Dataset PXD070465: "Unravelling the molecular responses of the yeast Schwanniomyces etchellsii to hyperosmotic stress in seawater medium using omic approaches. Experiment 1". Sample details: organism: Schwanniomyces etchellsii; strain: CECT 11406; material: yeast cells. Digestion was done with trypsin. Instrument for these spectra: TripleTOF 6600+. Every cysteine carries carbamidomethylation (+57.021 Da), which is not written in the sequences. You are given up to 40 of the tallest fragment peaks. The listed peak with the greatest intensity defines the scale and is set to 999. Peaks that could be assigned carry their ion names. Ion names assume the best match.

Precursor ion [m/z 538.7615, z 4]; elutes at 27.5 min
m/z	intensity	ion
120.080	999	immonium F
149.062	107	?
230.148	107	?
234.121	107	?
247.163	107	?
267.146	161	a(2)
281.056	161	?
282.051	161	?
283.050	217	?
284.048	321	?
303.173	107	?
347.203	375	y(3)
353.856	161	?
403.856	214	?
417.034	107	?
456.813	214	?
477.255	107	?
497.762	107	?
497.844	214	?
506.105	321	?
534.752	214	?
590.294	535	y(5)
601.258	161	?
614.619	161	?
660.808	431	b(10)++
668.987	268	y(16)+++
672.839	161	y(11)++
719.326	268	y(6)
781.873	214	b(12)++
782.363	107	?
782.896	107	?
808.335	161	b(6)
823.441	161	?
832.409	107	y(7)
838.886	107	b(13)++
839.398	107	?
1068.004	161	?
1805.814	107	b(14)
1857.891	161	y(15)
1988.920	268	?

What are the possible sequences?
1. FFNFHDIRNEIENETAR | near certain

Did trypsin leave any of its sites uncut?
Cleavage did not occur after R8; the total is 1.

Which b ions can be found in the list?
b6, b10, b12, b13 and b14.

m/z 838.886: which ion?
Ion: b(13)++. m/z: 838.886. Corresponds to the first 13 residues (FFNFHDIRNEIEN), charge 2+.